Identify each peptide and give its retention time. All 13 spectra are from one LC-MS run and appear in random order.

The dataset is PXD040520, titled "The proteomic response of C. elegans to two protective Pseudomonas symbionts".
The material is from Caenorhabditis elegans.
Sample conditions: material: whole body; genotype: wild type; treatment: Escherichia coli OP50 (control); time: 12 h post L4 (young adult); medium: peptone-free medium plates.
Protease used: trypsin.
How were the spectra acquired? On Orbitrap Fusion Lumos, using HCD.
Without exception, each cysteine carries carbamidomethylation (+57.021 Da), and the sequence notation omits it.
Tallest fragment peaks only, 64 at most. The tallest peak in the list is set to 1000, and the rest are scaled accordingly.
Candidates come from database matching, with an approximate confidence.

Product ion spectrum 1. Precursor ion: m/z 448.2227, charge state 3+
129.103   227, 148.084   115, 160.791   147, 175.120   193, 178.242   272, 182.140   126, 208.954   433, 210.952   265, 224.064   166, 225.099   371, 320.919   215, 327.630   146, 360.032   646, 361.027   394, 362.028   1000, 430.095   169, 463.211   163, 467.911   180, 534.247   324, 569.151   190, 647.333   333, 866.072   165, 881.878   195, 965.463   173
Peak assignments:
175.120	y1
463.211	y3
534.247	y4
647.333	y5
225.099	b2
Peptide call: SHVDKELAQCR
Match confidence: 99%
tR = 23.7 min

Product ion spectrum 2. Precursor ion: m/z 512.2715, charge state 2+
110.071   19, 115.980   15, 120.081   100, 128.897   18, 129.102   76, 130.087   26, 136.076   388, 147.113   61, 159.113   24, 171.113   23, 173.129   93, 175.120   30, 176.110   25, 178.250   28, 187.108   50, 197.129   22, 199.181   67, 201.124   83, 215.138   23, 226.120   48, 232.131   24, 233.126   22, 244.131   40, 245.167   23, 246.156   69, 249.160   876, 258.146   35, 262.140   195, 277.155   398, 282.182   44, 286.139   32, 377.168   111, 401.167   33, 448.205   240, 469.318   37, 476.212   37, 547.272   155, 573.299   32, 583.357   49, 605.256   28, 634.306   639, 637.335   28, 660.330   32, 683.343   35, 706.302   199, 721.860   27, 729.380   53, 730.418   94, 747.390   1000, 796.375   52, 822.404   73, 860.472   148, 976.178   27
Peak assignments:
147.113	y1
262.140	y2
377.168	y3
448.205	y4
547.272	y5
634.306	y6
747.390	y7
860.472	y8
277.155	b2
129.102	y1-H2O
130.087	y1-NH3
244.131	y2-H2O
729.380	y7-H2O
249.160	a2
159.113	int. SV-CO
171.113	int. VA
173.129	int. IS-CO
187.108	int. SV
201.124	int. IS
258.146	int. SVA
286.139	int. VAD
401.167	int. VADD
136.076	Imm-Y
Peptide call: YLISVADDK
Match confidence: 99%
tR = 78.2 min

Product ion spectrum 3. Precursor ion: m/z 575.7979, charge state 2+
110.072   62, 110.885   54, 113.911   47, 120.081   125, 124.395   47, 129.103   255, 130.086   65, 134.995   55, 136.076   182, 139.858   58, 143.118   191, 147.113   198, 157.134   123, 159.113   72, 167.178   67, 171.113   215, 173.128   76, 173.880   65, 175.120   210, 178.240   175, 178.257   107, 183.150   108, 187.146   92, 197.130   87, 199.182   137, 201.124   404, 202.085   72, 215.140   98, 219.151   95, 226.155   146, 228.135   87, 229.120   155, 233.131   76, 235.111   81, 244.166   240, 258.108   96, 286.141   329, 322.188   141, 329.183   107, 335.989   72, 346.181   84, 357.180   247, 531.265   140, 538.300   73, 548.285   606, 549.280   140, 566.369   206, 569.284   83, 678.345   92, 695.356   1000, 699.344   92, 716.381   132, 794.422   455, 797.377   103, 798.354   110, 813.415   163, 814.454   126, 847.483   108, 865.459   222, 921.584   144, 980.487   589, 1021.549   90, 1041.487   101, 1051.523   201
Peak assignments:
175.120	y1
322.188	y2
548.285	y4
695.356	y5
794.422	y6
865.459	y7
980.487	y8
1051.523	y9
171.113	b2
286.141	b3
357.180	b4
143.118	a2
329.183	a4
258.108	int. ADA
120.081	Imm-F
Peptide call: VADAVFPEFR
Match confidence: 99%
tR = 108.8 min

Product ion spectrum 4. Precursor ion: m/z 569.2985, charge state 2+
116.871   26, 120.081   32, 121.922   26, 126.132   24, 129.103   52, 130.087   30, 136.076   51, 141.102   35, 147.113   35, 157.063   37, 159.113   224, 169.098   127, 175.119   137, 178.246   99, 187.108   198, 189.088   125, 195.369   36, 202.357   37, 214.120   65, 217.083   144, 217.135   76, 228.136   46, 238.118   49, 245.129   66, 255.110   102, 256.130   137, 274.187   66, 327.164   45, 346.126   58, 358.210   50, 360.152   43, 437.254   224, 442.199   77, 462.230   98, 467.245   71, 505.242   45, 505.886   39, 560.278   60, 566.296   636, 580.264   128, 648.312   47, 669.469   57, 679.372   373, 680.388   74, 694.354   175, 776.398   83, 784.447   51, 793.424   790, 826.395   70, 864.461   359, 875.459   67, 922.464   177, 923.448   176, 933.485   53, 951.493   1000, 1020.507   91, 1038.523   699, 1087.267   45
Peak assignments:
175.119	y1
274.187	y2
437.254	y3
566.296	y4
679.372	y5
793.424	y6
864.461	y7
951.493	y8
1038.523	y9
187.108	b2
776.398	y6-NH3
933.485	y8-H2O
467.245	y8-H2O++
1020.507	y9-H2O
169.098	b2-H2O
256.130	b3-H2O
327.164	b4-H2O
442.199	b5-NH3
159.113	a2
228.136	int. NI
360.152	int. SSAN
136.076	Imm-Y
Peptide call: VSSANIEYVR
Match confidence: 99%
tR = 57.4 min

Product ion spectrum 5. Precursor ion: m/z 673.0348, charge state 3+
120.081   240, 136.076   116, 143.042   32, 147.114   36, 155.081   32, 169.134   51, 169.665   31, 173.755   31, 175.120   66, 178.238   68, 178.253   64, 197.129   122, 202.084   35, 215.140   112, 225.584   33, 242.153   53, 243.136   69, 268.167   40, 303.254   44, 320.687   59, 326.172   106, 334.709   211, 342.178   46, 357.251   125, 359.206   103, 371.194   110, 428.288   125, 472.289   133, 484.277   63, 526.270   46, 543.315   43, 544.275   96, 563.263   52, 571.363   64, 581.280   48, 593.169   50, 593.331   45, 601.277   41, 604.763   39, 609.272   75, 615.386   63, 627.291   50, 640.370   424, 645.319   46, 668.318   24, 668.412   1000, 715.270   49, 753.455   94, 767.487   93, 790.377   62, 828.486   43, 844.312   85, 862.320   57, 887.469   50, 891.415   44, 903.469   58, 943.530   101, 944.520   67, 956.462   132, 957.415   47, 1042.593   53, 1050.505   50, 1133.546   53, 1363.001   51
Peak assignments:
147.114	y1
357.251	y3
428.288	y4
543.315	y5
640.370	y6
320.687	y6++
753.455	y7
944.520	y17++
243.136	b2
1050.505	b9
326.172	b3-H2O
593.331	b6-H2O
1133.546	b10-H2O
215.140	a2
268.167	int. PGL
544.275	int. PGLFE
120.081	Imm-F
136.076	Imm-Y
Peptide call: EITPGLFEYTLIPDAPIK
Match confidence: 99%
Probably mixed in: IQEILEDDFFVPVIPSR, charge 3, m/z 673.03; its peaks: y1 175.120, b2 242.153, y3 359.206, b3 371.194, y4 472.289, b4 484.277, y6 668.412, b8 956.462
tR = 154.0 min

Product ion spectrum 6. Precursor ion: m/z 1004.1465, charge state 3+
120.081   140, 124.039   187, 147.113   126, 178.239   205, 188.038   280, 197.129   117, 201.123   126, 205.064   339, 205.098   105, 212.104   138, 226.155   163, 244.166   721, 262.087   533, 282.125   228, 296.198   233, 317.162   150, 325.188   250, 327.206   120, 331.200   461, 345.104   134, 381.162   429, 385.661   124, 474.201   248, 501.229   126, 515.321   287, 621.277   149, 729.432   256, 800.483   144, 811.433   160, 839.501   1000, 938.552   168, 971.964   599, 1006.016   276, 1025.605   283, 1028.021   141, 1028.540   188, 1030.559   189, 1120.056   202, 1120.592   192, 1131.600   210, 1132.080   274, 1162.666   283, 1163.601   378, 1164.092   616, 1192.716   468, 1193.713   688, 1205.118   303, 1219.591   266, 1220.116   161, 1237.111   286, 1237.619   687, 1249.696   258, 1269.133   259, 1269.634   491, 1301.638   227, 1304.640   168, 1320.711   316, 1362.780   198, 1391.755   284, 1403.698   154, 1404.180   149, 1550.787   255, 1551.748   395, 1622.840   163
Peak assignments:
147.113	y1
244.166	y2
331.200	y3
515.321	y5
839.501	y8
938.552	y9
1025.605	y10
1162.666	y11
1249.696	y12
1320.711	y13
1391.755	y14
811.433	y16++
1006.016	y19++
1120.056	y21++
1163.601	y22++
1237.111	y23++
1301.638	y24++
1403.698	y26++
205.064	b2
262.087	b3
226.155	y2-H2O
1205.118	y23-CH4SO++
474.201	b5-CH4SO
325.188	int. PNI
120.081	Imm-F
1164.092	y22++ 13C
1237.619	y23++ 13C
Peptide call: GM(+15.99)GFEFSDIEM(+15.99)LTEAASHSVPNIAISPK
Match confidence: 99%
tR = 152.0 min

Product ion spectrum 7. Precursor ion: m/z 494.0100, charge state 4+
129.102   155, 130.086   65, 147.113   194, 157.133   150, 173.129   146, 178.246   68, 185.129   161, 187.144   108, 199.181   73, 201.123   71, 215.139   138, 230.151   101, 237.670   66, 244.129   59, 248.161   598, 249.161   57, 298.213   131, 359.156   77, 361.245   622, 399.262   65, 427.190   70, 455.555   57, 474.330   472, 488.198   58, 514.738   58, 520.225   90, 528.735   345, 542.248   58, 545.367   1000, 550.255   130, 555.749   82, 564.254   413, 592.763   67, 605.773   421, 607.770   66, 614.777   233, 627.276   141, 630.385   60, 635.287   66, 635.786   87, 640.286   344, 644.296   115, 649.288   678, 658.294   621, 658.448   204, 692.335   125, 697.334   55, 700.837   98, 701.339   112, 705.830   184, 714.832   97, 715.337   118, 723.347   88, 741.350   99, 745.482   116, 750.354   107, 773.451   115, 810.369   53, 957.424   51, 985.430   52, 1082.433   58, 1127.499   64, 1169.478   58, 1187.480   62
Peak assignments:
147.113	y1
248.161	y2
361.245	y3
474.330	y4
237.670	y4++
545.367	y5
658.448	y6
745.482	y7
244.129	b2
359.156	b3
488.198	b4
985.430	b8
528.735	b9++
1127.499	b10
564.254	b10++
614.777	b11++
658.294	b12++
714.832	b13++
750.354	b14++
129.102	y1-H2O
130.086	y1-NH3
230.151	y2-H2O
427.190	b7-NH3++
520.225	b9-NH3++
605.773	b11-H2O++
649.288	b12-H2O++
705.830	b13-H2O++
741.350	b14-H2O++
957.424	a8
157.133	int. LA-CO
173.129	int. SL-CO
185.129	int. LA
187.144	int. IT-CO
201.123	int. SL
215.139	int. IT
298.213	int. LAI
399.262	int. AIIT
715.337	b13++ 13C
Peptide call: KDDEPERDAATSLAIITK
Match confidence: 99%
tR = 89.0 min

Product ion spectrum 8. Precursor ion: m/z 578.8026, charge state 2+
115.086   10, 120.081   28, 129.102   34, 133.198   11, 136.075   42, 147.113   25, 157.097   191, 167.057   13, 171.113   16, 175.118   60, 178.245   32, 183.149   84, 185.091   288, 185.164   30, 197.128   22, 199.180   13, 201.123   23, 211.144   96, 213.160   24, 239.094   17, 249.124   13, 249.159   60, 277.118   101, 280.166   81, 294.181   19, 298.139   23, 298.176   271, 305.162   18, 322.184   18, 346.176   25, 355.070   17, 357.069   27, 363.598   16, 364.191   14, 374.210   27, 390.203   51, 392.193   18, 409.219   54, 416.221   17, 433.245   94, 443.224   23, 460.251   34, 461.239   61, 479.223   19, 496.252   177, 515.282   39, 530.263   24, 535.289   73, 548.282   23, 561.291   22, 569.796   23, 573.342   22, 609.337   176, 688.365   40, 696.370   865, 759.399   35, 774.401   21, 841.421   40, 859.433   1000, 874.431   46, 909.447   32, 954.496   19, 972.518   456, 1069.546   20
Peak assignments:
175.118	y1
322.184	y2
409.219	y3
496.252	y4
609.337	y5
696.370	y6
859.433	y7
972.518	y8
535.289	y9++
185.091	b2
298.176	b3
461.239	b4
305.162	y2-NH3
392.193	y3-NH3
479.223	y4-NH3
841.421	y7-H2O
954.496	y8-H2O
280.166	b3-H2O
443.224	b4-H2O
530.263	b5-H2O
157.097	a2
433.245	a4
569.796	prec-H2O++
183.149	int. PL-CO
201.123	int. SI
211.144	int. PL
346.176	int. LYS-H2O
364.191	int. LYS
374.210	int. PLY
120.081	Imm-F
136.075	Imm-Y
Peptide call: SPLYSISSFR
Match confidence: 99%
tR = 101.1 min

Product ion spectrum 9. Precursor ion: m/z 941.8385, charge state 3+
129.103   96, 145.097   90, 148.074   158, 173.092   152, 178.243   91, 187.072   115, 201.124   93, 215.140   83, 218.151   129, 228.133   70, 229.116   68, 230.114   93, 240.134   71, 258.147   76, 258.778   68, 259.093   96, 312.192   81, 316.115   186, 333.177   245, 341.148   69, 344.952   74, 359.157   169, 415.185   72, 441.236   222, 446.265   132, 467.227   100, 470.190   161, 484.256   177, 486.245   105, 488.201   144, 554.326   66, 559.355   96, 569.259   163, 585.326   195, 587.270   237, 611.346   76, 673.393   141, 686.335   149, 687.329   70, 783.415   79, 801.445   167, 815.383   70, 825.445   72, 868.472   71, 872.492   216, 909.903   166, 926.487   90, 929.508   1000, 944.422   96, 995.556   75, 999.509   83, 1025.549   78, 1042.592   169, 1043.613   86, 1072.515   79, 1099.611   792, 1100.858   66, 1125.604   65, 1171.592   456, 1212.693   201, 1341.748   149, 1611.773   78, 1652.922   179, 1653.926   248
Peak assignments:
218.151	y2
333.177	y3
446.265	y4
559.355	y5
673.393	y6
801.445	y7
872.492	y8
929.508	y9
1042.592	y10
1099.611	y11
1212.693	y12
1341.748	y13
1652.922	y16
173.092	b2
230.114	b3
359.157	b4
488.201	b5
587.270	b6
686.335	b7
815.383	b8
944.422	b9
1072.515	b10
1171.592	b11
129.103	y1-H2O
201.124	y2-NH3
1025.549	y10-NH3
341.148	b4-H2O
470.190	b5-H2O
569.259	b6-H2O
145.097	a2
187.072	int. GE
215.140	int. TL
228.133	int. NL
240.134	int. EK-H2O
258.147	int. EK
259.093	int. EE
312.192	int. PTL
316.115	int. GEE
415.185	int. GEEV
441.236	int. PTLE
611.346	int. PTLEIG
1653.926	y16 13C
Peptide call: TAGEEVVEEKVPTLEIGIGAQNLIDAK
Match confidence: 99%
tR = 133.2 min

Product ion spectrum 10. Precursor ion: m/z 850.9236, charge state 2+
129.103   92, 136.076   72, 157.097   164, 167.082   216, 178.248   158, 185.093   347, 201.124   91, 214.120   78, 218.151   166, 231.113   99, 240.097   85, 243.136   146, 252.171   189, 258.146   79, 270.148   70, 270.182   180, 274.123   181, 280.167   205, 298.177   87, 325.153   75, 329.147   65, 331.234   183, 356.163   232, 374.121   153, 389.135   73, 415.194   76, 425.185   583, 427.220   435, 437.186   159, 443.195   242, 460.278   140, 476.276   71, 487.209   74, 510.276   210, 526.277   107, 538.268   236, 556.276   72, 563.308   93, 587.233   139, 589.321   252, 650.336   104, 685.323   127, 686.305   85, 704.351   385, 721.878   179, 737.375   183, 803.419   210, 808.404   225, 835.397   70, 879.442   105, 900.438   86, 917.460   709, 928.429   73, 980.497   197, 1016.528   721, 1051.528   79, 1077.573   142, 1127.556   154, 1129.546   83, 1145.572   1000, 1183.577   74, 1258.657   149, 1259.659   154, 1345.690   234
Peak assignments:
218.151	y2
331.234	y3
460.278	y4
589.321	y5
704.351	y6
803.419	y7
917.460	y8
1016.528	y9
1145.572	y10
1258.657	y11
1345.690	y12
721.878	y13++
356.163	b3
443.195	b4
556.276	b5
685.323	b6
129.103	y1-H2O
201.124	y2-NH3
900.438	y8-NH3
1127.556	y10-H2O
425.185	b4-H2O
538.268	b5-H2O
231.113	a2
157.097	int. PS-CO
167.082	int. PS-H2O
185.093	int. PS
214.120	int. VN
243.136	int. IE
280.167	int. PSI-H2O
298.177	int. PSI
329.147	int. NVD
374.121	int. DEE
427.220	int. PSIE
487.209	int. DEEL
1259.659	y11 13C
Peptide call: (-17.03)-QFPSIEVNVDEELAK
Match confidence: 99%
Probably mixed in: LCYVALDFEQEMATAASSSSLEK, charge 3, m/z 850.73; its peaks: b2 274.123, b3 437.186, y4 476.276, y5 563.308, y6 650.336, y7 737.375, y8 808.404, y9 879.442, y10 980.497, y11 1051.528
tR = 151.0 min

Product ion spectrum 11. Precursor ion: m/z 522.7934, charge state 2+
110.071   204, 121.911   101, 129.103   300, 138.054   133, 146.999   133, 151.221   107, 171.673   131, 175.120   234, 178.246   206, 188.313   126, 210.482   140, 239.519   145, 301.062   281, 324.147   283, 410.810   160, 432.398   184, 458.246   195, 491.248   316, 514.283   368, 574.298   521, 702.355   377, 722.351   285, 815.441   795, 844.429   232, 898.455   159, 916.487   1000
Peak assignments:
175.120	y1
574.298	y5
702.355	y6
815.441	y7
916.487	y8
514.283	prec-NH3++
Peptide call: KTLQGLNDR
Match confidence: 99%
tR = 27.1 min

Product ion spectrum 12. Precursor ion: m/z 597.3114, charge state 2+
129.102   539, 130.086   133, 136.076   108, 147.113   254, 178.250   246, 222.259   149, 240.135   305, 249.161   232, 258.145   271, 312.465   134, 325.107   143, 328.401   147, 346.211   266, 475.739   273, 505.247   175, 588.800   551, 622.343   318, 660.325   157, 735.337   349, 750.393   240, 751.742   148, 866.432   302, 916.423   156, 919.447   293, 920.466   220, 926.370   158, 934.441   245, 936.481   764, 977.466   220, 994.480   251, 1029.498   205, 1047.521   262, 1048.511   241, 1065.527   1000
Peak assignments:
147.113	y1
622.343	y6
750.393	y7
936.481	y8
1065.527	y9
258.145	b2
934.441	b8
1047.521	b9
129.102	y1-H2O
130.086	y1-NH3
919.447	y8-NH3
1048.511	y9-NH3
240.135	b2-H2O
916.423	b8-H2O
1029.498	b9-H2O
588.800	prec-NH3++
Peptide call: KEWQSSSTLK
Match confidence: 99%
tR = 30.0 min

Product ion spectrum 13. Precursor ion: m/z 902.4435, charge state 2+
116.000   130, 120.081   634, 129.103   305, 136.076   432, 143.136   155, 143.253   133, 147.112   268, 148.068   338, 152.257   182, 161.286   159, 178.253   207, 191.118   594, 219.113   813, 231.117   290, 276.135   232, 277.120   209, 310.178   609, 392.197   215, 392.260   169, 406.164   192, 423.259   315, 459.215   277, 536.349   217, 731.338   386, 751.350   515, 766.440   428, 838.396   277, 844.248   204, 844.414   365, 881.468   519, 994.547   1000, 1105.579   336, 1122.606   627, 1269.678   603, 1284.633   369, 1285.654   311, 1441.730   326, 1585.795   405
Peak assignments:
147.112	y1
310.178	y2
423.259	y3
536.349	y4
766.440	y6
881.468	y7
994.547	y8
1122.606	y9
1269.678	y10
1441.730	y12
1585.795	y14
219.113	b2
276.135	b3
129.103	y1-H2O
1105.579	y9-NH3
191.118	a2
120.081	Imm-F
136.076	Imm-Y
Peptide call: FAGSGDFQLDTELLYK
Match confidence: 99%
tR = 134.9 min